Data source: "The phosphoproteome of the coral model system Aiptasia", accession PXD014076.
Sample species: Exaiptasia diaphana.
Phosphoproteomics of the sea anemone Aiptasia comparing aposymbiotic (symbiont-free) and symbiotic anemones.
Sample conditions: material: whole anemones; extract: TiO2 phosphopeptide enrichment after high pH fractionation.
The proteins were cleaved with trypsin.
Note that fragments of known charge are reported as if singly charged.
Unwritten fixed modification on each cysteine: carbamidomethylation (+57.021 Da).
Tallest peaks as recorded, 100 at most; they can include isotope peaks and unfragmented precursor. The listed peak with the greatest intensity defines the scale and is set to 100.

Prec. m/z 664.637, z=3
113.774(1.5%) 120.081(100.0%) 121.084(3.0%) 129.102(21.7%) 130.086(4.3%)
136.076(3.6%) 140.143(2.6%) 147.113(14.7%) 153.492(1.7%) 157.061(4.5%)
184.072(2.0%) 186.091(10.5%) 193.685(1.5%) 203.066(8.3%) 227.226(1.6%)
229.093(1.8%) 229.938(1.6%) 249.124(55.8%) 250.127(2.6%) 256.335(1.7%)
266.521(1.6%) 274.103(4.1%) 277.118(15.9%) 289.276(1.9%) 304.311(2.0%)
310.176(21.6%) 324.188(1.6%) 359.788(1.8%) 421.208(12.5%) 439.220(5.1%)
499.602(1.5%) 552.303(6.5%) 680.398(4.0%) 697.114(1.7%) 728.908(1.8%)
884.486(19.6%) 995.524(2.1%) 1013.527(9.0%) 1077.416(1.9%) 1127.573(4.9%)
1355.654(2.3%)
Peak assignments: 120.081 -> imm(F); 121.084 -> imm(F) isotope; 129.102 -> y1-18; 130.086 -> y1-17; 136.076 -> imm(Y); 147.113 -> y1; 203.066 -> int(SD); 229.093 -> int(NN); 249.124 -> a2; 250.127 -> a2 isotope; 274.103 -> int(SDA); 277.118 -> b2; 310.176 -> y2; 421.208 -> y3-18; 439.220 -> y3; 552.303 -> y4; 680.398 -> y5; 884.486 -> y7; 995.524 -> y8-18; 1013.527 -> y8; 1127.573 -> y9; 1355.654 -> y11
Matches:
  FESDASNNNEGFKIEYK (99%)
Elemental formula: C87H126N22O32
Monoisotopic mass: 1990.8908 Da
Bond coverage: 10 of 16
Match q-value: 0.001
Taxon: Exaiptasia diaphana
Order not shown by the fragments: F1-E2, S3-S6, G11-F12